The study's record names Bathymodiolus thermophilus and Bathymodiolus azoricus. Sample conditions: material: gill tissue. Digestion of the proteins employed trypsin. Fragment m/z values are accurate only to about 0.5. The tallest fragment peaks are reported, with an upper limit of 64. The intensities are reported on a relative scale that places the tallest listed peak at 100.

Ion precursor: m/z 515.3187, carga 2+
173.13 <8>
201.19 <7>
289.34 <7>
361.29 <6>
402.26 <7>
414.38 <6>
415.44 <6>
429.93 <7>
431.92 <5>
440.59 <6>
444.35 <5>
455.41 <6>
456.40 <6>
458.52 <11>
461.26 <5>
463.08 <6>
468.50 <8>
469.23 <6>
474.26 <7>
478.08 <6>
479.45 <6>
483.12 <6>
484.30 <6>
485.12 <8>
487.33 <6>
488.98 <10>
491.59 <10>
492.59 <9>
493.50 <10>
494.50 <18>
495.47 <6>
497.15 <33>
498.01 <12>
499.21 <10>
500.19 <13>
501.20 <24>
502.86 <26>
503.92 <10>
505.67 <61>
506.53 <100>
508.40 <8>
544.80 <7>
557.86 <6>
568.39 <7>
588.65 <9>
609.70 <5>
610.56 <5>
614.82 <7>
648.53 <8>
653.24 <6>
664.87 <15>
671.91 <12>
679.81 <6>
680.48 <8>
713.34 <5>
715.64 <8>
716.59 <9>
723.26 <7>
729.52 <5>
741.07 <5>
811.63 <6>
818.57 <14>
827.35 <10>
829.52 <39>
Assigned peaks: a2 = 173.13; y3 = 289.34; y4 = 402.26; y5-NH3 = 484.30; y5 = 501.20; precursor-H2O++ = 506.53; y7 = 715.64; y8 = 829.52
Interpretation: SINTLVLAAK (98%)
Modifications: none; Calculated mass: 1028.6230 Da; Matched intensity: 27%; Bond coverage: 5 of 9; Measured neutral mass: 1028.623 Da